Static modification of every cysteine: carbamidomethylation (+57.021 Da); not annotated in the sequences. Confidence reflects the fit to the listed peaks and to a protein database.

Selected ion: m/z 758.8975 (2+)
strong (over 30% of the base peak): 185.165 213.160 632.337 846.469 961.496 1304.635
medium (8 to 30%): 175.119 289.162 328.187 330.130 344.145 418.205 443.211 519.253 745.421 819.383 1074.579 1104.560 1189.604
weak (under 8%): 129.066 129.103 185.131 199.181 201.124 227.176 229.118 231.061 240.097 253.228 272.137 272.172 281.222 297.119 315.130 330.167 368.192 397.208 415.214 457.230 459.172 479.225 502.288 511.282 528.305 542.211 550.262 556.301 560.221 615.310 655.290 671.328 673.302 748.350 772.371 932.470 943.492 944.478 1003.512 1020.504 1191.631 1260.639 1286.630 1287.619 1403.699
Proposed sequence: LVDDLDTLLTENR (99%)
Formula: C64H109N17O25
Residues whose order the peaks leave open: none
Fragment ions: 175.12 is y1; 185.17 is a2; 199.18 is int(LL-CO); 201.12 is int(DL-CO); 213.16 is b2; 227.18 is int(LL); 229.12 is int(DL); 231.06 is int(DD); 272.14 is y2-NH3; 289.16 is y2; 328.19 is b3; 330.13 is int(VDD); 330.17 is int(LDT); 344.15 is int(DDL); 418.21 is y3; 443.21 is b4; 459.17 is int(DDLD); 519.25 is y4; 528.31 is a5; 556.30 is b5; 615.31 is y5-NH3; 632.34 is y5; 671.33 is b6; 745.42 is y6; 772.37 is b7; 846.47 is y7; 943.49 is y8-H2O; 961.50 is y8; 1074.58 is y9; 1189.60 is y10; 1286.63 is y11-H2O; 1287.62 is y11-NH3; 1304.64 is y11; 1403.70 is y12
Further peaks fit a co-eluting peptide: EQGVTAIAMDMVPR, charge 2, m/z 759.38; its peaks: 272.17 is y2; 315.13 is b3; 748.35 is y6; 819.38 is y7; 932.47 is y8; 1003.51 is y9; 1104.56 is y10; 1260.64 is y12

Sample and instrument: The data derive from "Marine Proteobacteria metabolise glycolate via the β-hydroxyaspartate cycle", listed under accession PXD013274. Taxon: Paracoccus denitrificans PD1222. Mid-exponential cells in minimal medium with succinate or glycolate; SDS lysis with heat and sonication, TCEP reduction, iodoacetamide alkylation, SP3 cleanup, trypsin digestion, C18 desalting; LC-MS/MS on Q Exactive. Recorded for this sample: strain: PD1222; material: cells; time: mid-exponential phase; extract: SDS lysate, tryptic peptides (SP3). Digested with trypsin. Analysis was carried out on Q Exactive.